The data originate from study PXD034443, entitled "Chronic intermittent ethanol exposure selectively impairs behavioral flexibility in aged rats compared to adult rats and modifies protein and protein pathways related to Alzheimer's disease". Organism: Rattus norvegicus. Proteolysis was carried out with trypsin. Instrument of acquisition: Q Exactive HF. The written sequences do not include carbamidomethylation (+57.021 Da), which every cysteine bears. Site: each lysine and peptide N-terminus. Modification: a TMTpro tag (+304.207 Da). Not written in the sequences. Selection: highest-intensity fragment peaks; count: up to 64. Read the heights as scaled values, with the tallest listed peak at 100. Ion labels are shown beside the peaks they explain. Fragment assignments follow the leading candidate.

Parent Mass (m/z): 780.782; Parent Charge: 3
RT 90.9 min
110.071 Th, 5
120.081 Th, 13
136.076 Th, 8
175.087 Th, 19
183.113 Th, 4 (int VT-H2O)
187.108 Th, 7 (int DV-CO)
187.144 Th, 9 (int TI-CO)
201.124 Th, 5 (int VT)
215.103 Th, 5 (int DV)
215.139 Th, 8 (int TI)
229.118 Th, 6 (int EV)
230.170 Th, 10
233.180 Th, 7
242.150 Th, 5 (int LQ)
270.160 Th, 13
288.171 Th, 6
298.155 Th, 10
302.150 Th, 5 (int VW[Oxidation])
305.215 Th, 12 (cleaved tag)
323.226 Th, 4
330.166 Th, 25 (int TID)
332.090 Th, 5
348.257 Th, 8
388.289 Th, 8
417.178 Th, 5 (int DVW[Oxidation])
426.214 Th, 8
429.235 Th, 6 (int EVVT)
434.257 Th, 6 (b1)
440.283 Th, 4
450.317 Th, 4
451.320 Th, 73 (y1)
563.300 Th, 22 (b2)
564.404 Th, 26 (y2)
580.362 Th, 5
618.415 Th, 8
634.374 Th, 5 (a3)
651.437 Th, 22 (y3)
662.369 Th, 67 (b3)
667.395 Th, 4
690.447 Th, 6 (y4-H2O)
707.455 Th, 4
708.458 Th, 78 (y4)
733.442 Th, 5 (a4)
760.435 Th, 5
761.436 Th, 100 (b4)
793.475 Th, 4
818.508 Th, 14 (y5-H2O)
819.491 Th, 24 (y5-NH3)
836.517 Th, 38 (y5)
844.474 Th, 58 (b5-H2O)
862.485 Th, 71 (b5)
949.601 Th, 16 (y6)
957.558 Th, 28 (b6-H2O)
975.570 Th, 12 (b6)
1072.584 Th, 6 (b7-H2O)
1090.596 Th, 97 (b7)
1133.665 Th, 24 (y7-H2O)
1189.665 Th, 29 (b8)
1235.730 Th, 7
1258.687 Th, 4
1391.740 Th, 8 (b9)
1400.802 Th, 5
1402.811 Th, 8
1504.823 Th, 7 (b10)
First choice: EEVVTIDVW[Oxidation]LQGSLK (90%)
Calculated mass: 2339.3234 Da
Share of listed intensity explained: 84%
Bond coverage: 14 of 14
Neutral mass: 2339.324 Da
Stretches of unproven order: none